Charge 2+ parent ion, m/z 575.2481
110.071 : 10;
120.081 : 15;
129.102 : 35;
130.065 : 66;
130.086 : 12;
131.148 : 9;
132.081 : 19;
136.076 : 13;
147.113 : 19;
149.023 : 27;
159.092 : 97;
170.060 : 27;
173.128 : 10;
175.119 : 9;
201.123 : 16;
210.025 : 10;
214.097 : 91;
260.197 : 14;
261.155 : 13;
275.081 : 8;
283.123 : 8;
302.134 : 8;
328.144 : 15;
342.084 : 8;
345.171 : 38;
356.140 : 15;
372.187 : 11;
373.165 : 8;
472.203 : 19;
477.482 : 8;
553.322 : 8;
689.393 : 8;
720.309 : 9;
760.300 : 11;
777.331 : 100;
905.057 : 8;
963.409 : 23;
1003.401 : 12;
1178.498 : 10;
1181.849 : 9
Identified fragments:
* 147.11 = y1
* 261.16 = y2
* 720.31 = y6
* 777.33 = y7
* 963.41 = y8
* 373.17 = b2
* 129.10 = y1-H2O
* 130.09 = y1-NH3
* 372.19 = y3-NH3
* 760.30 = y7-NH3
* 345.17 = a2
* 275.08 = int(C[Carbamidomethyl]N)
* 159.09 = Imm-W
Putative IDs:
  WWGGC[Carbamidomethyl]NQNK [near certain, 99%]
Modified residues: carbamidomethylation on C5
Monoisotopic mass: 1148.4822 Da
Bonds covered: 5 of 8
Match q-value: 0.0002
Protein: COX assembly mitochondrial protein (A0A0F7SQN7)
Position in protein: 31-39
Protein's organism: Phaffia rhodozyma
Precursor neutral mass: 1148.482 Da

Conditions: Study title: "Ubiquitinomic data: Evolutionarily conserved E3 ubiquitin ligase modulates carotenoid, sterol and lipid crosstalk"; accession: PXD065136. Organism: Phaffia rhodozyma. Experimental condition: strain: CBS 6938; genotype: wild type; material: cells; time: 12 h culture; extract: K-ε-GG ubiquitin remnant peptide enrichment. Protein digestion was performed with trypsin. Peptides were fragmented with HCD and the spectra were recorded on Q Exactive HF-X.